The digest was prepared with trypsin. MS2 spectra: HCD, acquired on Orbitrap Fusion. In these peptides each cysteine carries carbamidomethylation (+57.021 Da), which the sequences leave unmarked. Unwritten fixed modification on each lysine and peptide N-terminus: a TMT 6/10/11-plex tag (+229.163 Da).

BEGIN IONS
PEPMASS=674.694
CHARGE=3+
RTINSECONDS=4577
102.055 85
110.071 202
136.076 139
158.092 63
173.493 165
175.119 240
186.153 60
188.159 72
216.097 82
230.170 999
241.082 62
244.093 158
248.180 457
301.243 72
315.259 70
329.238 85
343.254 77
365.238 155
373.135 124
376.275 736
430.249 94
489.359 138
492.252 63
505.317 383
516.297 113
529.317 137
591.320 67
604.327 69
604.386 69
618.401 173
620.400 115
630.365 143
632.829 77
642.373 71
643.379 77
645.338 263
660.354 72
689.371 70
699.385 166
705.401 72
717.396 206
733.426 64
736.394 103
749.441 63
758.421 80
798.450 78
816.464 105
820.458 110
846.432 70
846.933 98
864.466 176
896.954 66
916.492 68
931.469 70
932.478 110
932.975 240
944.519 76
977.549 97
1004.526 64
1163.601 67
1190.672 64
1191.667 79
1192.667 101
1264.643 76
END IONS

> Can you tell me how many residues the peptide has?
14 residues.

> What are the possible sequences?
EAVTSVQEESDLEK
Reliability: very high
Lower-ranked matches: nothing close

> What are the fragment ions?
376.275 = y1; 505.317 = y2; 618.401 = y3; 733.426 = y4; 820.458 = y5; 430.249 = b2; 529.317 = b3; 630.365 = b4; 717.396 = b5; 816.464 = b6; 944.519 = b7; 932.478 = y6-NH3; 699.385 = b5-H2O; 798.450 = b6-H2O; 102.055 = imm. E; 230.170 = cleaved tag

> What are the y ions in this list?
y1, y2, y3, y4 and y5.

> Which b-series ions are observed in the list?
b2, b3, b4, b5, b6 and b7.

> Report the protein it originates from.
Cytoplasmic dynein 1 intermediate chain 2 (DYNC1I2, A0A8D1YZQ7), residues 42 to 55 (other genes whose proteins hold it: 8).